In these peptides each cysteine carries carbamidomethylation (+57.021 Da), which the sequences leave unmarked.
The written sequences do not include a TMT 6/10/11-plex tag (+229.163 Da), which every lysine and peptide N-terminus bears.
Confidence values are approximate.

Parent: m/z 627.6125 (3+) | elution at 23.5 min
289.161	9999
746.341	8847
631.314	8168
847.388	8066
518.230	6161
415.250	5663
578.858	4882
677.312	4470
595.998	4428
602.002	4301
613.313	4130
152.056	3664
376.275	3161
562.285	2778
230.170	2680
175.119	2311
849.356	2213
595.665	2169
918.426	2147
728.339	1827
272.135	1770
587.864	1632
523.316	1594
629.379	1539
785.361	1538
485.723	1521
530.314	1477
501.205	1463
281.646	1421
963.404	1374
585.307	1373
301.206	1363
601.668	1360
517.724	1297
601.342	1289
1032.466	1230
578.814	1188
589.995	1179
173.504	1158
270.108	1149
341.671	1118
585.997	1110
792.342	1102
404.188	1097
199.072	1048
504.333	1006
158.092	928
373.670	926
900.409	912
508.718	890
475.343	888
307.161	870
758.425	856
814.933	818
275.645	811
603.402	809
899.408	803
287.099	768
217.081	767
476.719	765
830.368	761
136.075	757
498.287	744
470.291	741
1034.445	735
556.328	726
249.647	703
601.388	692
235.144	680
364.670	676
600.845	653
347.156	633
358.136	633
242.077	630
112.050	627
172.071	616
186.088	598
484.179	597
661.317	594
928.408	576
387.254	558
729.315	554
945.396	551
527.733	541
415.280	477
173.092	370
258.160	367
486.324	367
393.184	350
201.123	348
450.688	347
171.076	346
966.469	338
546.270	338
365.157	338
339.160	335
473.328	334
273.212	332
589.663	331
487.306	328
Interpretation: ANM[Oxidation]DN[Deamidated]GNATDINDNR
Conf.: almost certain, 99%
Modified residues: oxidation on M3 and deamidation on N5
Chemical formula: C69[13C]4H118N23[15N]O32S
Calculated mass: 1879.8169 Da
Precursor error: -0.7 ppm
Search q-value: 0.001
Protein match: Kinesin heavy chain isoform 5A (KIF5A, Q12840)
Precursor neutral mass: 1879.816 Da
Order taken from the database: none
Peaks accounted for:
* 158.092 = y1-17
* 172.071 = GN internal
* 173.092 = AT internal
* 175.119 = y1
* 186.088 = NA internal
* 199.072 = TD-18 internal
* 217.081 = TD internal
* 230.170 = cleaved tag
* 272.135 = y2-17
* 273.212 = a1
* 287.099 = N[Deamidated]GN internal
* 289.161 = y2
* 301.206 = b1
* 358.136 = N[Deamidated]GNA internal
* 364.670 = y6-18(2+)
* 373.670 = y6(2+)
* 387.254 = a2
* 404.188 = y3
* 415.250 = b2
* 498.287 = b3-64
* 501.205 = y4-17
* 518.230 = y4
* 562.285 = b3
* 613.313 = b4-64
* 631.314 = y5
* 677.312 = b4
* 728.339 = b5-64
* 729.315 = y6-17
* 746.341 = y6
* 785.361 = b6-64
* 792.342 = b5
* 830.368 = y7-17
* 847.388 = y7
* 849.356 = b6
* 899.408 = b7-64
* 900.409 = y8-18
* 918.426 = y8
* 945.396 = b7-18
* 963.404 = b7
* 1032.466 = y9
* 1034.445 = b8

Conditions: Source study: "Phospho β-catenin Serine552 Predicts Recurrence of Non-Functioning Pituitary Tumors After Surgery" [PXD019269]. The sample was sourced from Homo sapiens. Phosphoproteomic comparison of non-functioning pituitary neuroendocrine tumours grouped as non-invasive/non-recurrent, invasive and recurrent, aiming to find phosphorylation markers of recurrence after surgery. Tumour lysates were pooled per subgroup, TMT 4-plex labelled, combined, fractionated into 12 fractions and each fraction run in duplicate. Recorded for this sample: material: pituitary tumour tissue; clinical group: non-functioning pituitary tumour; extract: TiO2 phosphopeptide enrichment; tmt channels: non-invasive/non-recurrent (126), invasive (127, 129), recurrent (130); fraction: bRPLC fraction 3. Digestion protease: trypsin. The mass spectrometer used was LTQ Orbitrap, with HCD as the fragmentation method.